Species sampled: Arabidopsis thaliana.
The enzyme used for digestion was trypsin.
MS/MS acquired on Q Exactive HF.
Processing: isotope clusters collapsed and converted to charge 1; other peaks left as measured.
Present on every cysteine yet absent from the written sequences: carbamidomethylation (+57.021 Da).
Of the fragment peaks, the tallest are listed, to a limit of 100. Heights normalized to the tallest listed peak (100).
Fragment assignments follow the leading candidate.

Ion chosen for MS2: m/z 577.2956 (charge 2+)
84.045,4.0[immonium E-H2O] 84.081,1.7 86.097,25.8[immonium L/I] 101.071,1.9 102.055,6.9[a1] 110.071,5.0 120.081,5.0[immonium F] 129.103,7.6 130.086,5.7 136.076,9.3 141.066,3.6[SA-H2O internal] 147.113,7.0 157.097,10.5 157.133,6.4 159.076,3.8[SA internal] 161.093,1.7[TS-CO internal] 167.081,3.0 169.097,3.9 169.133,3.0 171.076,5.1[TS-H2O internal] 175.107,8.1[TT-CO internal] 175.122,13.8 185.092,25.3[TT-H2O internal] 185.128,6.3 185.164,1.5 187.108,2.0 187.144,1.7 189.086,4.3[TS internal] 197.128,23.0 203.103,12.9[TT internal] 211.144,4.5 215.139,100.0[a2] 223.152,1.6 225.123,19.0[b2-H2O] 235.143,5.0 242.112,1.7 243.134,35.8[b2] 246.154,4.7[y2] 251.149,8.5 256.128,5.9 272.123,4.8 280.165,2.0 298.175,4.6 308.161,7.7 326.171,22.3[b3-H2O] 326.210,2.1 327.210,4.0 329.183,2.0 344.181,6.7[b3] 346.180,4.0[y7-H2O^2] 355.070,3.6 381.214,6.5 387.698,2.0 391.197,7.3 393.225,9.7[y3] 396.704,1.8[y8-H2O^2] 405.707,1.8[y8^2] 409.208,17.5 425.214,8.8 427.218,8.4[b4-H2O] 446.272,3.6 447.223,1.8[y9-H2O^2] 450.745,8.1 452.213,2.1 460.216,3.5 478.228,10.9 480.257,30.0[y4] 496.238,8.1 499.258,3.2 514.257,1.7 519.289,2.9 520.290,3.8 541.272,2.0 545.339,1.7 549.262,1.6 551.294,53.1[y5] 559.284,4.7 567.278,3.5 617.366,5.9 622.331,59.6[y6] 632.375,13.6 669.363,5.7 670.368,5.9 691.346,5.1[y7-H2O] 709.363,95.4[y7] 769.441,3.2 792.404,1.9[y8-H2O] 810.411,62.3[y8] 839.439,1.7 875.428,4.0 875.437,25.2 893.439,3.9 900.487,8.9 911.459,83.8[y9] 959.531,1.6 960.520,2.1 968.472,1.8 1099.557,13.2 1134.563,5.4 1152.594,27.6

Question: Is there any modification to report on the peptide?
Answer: The answer is no.

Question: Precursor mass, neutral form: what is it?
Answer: 1152.577 Da. Working: subtract the proton mass 1.00728 from the m/z, then multiply by 2.

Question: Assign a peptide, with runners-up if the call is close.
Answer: ELTTSAASFAR, confident

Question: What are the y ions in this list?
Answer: y2, y3, y4, y5, y6, y7, y8 and y9.

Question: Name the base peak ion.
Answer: Ion a2 is the peak at m/z 215.139: the first 2 residues (EL), charge 1+, minus CO.